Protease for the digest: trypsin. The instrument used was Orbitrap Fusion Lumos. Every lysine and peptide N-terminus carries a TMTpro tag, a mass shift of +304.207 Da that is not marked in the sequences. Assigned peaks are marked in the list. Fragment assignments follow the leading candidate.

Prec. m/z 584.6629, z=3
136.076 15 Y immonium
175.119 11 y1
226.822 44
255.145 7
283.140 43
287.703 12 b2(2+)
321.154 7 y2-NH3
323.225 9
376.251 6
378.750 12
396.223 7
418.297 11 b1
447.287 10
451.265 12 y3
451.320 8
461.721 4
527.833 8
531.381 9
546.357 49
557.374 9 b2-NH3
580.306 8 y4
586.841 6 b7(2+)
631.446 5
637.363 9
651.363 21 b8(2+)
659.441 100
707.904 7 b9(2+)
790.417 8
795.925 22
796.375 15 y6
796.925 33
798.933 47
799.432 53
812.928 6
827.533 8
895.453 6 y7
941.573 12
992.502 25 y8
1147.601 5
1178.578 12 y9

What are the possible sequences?
LRWPVSEEIYR (99%)